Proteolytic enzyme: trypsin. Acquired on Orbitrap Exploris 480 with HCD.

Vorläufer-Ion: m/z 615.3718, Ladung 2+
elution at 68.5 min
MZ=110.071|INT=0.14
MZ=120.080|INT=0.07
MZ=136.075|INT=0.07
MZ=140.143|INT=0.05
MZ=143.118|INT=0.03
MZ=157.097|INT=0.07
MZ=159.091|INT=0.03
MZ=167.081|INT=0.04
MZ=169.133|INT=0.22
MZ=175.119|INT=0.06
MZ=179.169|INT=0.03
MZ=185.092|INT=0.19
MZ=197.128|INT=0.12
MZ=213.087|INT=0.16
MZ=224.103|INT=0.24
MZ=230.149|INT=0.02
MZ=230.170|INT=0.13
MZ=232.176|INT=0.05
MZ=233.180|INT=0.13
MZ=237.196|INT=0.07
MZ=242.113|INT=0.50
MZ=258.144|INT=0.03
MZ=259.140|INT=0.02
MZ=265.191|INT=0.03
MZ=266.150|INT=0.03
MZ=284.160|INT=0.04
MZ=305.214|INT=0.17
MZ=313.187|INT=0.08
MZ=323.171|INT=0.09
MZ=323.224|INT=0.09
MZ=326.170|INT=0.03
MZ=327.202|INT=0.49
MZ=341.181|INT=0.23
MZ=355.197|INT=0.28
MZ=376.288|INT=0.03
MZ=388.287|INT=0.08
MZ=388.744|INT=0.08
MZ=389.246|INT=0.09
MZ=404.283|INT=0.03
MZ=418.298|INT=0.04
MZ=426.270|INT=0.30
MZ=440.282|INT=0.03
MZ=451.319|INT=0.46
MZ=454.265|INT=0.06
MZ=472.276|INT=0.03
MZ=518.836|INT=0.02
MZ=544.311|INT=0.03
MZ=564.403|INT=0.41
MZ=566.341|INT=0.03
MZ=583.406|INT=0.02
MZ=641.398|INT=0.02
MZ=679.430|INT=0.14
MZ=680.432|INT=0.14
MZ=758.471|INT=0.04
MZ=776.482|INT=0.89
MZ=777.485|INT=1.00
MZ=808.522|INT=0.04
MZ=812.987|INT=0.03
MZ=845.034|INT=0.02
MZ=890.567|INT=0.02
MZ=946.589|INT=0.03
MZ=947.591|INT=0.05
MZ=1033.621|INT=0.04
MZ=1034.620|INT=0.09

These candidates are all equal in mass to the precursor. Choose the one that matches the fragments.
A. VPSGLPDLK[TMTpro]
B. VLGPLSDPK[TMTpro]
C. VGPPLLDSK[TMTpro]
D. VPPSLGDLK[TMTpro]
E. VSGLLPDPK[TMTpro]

Select A (VPSGLPDLK[TMTpro]).

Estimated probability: 99%
Peak identities: 169.133 (a2), 197.128 (b2), 224.103 (internal PSG-H2O), 242.113 (internal PSG), 258.144 (internal SGL), 266.150 (b3-H2O), 284.160 (b3), 305.214 (whole tag), 313.187 (a4), 323.171 (b4-H2O), 326.170 (internal LPD), 341.181 (b4), 355.197 (internal PSGL), 388.744 (y4++), 426.270 (a5), 451.319 (y1), 454.265 (b5), 564.403 (y2), 679.430 (y3), 758.471 (y4-H2O), 776.482 (y4), 946.589 (y6), 1033.621 (y7)